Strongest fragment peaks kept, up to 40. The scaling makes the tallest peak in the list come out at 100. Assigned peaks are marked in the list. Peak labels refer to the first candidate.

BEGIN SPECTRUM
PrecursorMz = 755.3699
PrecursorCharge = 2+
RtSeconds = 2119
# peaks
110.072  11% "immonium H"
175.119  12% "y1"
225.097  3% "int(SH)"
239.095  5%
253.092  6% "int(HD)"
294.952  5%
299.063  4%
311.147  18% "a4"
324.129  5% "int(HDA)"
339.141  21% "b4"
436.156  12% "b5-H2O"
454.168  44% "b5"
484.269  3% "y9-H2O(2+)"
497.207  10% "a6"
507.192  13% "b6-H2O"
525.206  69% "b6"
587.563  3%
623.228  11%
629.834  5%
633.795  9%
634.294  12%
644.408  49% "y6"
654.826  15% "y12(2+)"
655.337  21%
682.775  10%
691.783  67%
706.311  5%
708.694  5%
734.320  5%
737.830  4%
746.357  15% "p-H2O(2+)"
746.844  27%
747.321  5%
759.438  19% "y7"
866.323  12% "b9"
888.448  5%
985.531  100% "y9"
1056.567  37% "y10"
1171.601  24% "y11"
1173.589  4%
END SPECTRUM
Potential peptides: {"GGSHDAPEN[Deamidated]TLAAIR": "high"}
Modifications: deamidation on N9
Monoisotopic mass: 1508.7219 Da
Bond coverage: 7 of 14
Protein match: Glycerophosphodiester phosphodiesterase 1 (GDE1, Q9NZC3)
Position in protein: 72-86
Organism: Homo sapiens
Measured neutral mass: 1508.725 Da
Order taken from the database: G1-S3, P7-E8, T10-I14

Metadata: The sample originates from Homo sapiens. Peptides were generated by digestion with trypsin. Fragmentation was done with HCD.